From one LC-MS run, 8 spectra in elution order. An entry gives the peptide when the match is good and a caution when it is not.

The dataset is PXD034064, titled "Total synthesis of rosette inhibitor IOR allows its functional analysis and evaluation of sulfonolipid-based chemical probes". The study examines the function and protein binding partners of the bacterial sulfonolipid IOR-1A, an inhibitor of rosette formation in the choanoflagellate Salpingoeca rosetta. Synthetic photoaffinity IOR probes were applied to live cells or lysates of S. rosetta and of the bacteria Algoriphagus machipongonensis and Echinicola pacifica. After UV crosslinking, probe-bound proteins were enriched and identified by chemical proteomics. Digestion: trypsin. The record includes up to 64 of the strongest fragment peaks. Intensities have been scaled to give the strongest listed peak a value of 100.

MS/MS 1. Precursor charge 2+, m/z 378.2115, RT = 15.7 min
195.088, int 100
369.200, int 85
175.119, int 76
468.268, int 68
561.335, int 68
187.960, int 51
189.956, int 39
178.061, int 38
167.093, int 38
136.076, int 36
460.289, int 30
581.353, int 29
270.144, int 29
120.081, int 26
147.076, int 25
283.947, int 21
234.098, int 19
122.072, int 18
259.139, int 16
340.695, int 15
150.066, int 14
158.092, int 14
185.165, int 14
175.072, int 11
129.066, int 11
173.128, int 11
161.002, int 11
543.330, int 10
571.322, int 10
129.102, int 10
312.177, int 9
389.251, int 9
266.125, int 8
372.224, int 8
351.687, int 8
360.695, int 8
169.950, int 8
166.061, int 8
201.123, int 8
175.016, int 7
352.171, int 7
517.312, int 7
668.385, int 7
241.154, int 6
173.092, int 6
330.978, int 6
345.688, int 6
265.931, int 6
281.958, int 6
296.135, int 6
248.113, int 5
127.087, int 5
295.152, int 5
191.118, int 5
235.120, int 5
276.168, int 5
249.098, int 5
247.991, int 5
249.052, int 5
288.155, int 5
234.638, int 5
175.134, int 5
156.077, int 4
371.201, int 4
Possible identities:
* SSLVGHR (95%)
What each peak is: 147.076 [a2+]; 158.092 [y1-NH3+]; 175.072 [b2+]; 175.119 [y1+]; 234.638 [y4++]; 270.144 [b3-H2O+]; 288.155 [b3+]; 295.152 [y2-NH3+]; 312.177 [y2+]; 352.171 [y3-NH3+]; 369.200 [y3+]; 468.268 [y4+]; 581.353 [y5+]; 668.385 [y6+]
Probable co-eluting peptide: HTGALTR (2+), giving 276.168 [y2+]; 296.135 [b3+]; 389.251 [y3+]; 460.289 [y4+]; 517.312 [y5+]

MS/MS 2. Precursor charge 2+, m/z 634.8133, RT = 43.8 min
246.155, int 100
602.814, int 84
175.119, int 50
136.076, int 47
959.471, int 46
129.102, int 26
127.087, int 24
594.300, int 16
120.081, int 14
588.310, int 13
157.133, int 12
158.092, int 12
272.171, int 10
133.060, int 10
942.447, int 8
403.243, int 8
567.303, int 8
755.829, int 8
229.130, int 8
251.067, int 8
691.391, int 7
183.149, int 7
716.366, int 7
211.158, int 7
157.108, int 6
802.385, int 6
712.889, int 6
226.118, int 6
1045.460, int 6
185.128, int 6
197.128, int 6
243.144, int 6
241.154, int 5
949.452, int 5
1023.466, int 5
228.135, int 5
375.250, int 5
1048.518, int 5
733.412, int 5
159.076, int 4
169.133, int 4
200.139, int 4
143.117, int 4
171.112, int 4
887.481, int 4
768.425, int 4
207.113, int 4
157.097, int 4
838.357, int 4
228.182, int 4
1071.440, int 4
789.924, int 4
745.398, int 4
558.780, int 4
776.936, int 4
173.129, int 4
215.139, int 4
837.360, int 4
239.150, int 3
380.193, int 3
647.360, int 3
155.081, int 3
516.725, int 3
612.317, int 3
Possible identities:
* RVFPFNM(+15.99)DAR (60%)
* other (40%)
What each peak is: 120.081 [immonium F]; 157.108 [y1-H2O+]; 158.092 [y1-NH3+]; 175.119 [y1+]; 228.182 [a2+]; 229.130 [y2-NH3+]; 239.150 [b2-NH3+]; 246.155 [y2+]; 375.250 [a3+]; 403.243 [b3+]; 602.814 [precursor-CH4SO++]; 647.360 [b5+]; 802.385 [y7-CH4SO+]; 949.452 [y8-CH4SO+]; 959.471 [b8-CH4SO+]; 1023.466 [b8+]; 1048.518 [y9-CH4SO+]

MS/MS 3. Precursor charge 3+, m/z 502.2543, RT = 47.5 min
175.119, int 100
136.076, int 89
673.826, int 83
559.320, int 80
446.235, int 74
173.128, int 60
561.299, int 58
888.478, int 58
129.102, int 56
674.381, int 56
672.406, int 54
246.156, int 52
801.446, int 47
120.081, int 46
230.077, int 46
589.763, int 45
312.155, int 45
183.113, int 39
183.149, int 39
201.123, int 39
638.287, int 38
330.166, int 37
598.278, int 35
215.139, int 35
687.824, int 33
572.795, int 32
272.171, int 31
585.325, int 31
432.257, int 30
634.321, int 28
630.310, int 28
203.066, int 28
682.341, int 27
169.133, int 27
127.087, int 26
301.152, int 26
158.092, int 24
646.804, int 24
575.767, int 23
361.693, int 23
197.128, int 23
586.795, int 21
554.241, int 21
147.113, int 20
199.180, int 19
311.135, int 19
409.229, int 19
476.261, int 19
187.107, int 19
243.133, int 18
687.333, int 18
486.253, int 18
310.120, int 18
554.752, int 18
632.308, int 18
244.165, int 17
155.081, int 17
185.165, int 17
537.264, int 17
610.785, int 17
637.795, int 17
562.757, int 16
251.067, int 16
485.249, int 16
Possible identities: unidentified

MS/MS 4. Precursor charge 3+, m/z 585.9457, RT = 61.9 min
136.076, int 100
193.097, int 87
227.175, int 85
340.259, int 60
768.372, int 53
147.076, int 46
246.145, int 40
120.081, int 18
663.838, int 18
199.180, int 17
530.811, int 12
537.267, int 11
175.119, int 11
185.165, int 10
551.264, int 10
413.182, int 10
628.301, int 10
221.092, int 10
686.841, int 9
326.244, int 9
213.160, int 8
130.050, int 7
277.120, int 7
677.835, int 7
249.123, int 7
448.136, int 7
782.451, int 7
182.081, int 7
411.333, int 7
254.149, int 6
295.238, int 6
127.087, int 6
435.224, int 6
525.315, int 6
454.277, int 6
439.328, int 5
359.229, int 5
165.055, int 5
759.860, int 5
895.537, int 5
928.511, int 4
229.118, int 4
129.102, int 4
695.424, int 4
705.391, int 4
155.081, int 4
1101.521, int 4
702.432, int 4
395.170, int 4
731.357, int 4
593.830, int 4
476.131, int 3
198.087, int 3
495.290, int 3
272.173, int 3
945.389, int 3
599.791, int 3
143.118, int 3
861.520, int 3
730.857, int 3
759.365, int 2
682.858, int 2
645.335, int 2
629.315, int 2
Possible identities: no confident match

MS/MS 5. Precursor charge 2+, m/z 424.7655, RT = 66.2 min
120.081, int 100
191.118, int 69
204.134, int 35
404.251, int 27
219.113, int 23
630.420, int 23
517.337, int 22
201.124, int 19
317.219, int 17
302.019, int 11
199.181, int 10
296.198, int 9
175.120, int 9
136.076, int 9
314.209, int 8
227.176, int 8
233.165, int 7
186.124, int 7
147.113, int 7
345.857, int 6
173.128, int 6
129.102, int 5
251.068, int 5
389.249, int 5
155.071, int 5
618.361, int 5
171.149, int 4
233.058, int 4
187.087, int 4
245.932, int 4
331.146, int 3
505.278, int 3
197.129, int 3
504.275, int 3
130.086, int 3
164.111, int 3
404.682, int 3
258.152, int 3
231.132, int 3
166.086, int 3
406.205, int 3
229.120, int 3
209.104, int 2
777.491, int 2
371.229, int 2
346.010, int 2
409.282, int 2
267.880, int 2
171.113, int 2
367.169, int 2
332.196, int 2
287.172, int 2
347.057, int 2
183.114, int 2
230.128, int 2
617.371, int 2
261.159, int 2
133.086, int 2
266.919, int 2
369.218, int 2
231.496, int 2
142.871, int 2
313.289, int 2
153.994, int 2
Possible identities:
* AFLLSLGK (98%)
What each peak is: 120.081 [immonium F]; 129.102 [y1-H2O+]; 130.086 [y1-NH3+]; 147.113 [y1+]; 171.113 [internal-LG]; 173.128 [internal-LS-CO]; 183.114 [internal-LS-H2O]; 186.124 [y2-H2O+]; 191.118 [a2+]; 199.181 [internal-LL-CO]; 201.124 [internal-LS]; 204.134 [y2+]; 219.113 [b2+]; 227.176 [internal-LL]; 233.165 [internal-FL-CO]; 261.159 [internal-FL]; 296.198 [internal-LLS-H2O]; 314.209 [internal-LLS]; 317.219 [y3+]; 332.196 [b3+]; 371.229 [internal-LSLG]; 389.249 [y7++]; 404.251 [y4+]; 517.337 [y5+]; 630.420 [y6+]; 777.491 [y7+]

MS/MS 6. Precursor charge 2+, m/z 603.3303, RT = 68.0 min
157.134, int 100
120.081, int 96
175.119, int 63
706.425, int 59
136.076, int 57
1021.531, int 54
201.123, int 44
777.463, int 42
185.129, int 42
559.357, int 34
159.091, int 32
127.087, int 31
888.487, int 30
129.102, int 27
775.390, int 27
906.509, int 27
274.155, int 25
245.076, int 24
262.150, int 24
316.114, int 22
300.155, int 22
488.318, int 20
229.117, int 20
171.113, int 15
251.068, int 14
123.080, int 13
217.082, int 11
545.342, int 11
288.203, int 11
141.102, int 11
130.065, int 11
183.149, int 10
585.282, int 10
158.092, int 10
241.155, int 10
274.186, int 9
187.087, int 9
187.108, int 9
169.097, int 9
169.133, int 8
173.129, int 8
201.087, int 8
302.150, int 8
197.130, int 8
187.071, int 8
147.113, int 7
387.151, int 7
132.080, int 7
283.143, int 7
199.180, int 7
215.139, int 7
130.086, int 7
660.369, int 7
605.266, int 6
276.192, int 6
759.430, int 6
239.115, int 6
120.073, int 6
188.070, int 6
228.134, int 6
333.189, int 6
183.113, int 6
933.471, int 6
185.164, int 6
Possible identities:
* ALDEAFATIVR (99%)
What each peak is: 120.081 [immonium F]; 157.134 [a2+]; 158.092 [y1-NH3+]; 175.119 [y1+]; 185.129 [b2+]; 197.130 [internal-TI-H2O]; 201.087 [internal-EA]; 201.123 [internal-LD-CO]; 215.139 [internal-TI]; 217.082 [internal-DE-CO]; 229.117 [internal-LD]; 245.076 [internal-DE]; 274.186 [y2+]; 300.155 [b3+]; 316.114 [internal-DEA]; 488.318 [y4+]; 559.357 [y5+]; 706.425 [y6+]; 777.463 [y7+]; 888.487 [y8-H2O+]; 906.509 [y8+]; 1021.531 [y9+]

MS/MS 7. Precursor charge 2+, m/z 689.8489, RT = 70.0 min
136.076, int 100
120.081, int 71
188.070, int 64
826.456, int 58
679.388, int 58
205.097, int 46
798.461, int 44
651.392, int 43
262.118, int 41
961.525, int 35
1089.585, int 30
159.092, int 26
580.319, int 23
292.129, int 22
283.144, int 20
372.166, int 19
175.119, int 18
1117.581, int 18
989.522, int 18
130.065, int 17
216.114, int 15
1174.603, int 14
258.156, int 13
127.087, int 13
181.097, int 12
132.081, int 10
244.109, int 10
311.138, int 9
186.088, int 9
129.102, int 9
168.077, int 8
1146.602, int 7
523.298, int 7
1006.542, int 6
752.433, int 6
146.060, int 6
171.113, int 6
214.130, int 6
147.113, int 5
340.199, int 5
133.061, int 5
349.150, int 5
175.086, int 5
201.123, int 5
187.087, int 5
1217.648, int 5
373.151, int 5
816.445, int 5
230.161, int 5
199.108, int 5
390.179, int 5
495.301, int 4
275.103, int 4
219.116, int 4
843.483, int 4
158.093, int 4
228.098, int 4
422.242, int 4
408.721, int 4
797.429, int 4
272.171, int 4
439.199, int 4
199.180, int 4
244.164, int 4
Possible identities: not identified

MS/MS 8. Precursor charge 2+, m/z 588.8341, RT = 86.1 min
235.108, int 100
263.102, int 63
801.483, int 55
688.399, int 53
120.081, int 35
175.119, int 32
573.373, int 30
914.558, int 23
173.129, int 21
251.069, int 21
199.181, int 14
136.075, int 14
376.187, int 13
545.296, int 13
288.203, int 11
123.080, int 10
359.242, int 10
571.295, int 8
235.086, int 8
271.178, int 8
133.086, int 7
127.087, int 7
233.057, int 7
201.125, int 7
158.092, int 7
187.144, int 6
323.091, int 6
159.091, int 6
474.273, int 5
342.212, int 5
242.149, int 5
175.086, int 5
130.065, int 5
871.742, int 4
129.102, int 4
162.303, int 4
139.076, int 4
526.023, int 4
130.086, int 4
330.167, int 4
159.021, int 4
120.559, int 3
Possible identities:
* DFLIDTLALR (98%)
What each peak is: 120.081 [immonium F]; 158.092 [y1-NH3+]; 175.119 [y1+]; 235.108 [a2+]; 263.102 [b2+]; 271.178 [y2-NH3+]; 288.203 [y2+]; 330.167 [internal-IDT]; 342.212 [y3-NH3+]; 359.242 [y3+]; 376.187 [b3+]; 573.373 [y5+]; 688.399 [y6+]; 801.483 [y7+]